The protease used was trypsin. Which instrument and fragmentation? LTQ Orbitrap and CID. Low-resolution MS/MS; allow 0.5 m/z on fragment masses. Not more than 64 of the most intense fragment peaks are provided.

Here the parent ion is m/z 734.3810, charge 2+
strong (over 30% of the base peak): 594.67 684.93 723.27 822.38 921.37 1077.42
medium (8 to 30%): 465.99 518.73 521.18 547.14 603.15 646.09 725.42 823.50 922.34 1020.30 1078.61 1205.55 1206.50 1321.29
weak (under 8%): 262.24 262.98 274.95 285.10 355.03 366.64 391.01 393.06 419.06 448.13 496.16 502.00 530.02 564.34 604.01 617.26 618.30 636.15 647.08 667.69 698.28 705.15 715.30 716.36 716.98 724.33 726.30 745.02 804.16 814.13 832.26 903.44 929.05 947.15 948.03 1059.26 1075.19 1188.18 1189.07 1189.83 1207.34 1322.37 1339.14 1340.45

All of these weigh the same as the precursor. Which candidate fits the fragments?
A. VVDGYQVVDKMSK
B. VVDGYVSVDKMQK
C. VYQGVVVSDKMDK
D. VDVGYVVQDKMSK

Answer: C
b and y ion matches: 3 for A, 3 for B, 23 for C and 3 for D.

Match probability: 0.99
Marked peaks:
262.98: b2
391.01: b3
393.06: y3
448.13: b4
521.18: y4
547.14: b5
594.67: b11-H2O++ or y11-H2O++
603.15: y11++
636.15: y5
646.09: b6
647.08: b6 isotope
684.93: y12++
705.15: y6-H2O
723.27: y6
724.33: y6 isotope
725.42: precursor-H2O++
822.38: y7
823.50: y7 isotope
832.26: b8
903.44: y8-H2O
921.37: y8
922.34: y8 isotope
1020.30: y9
1077.42: y10
1078.61: y10 isotope
1205.55: y11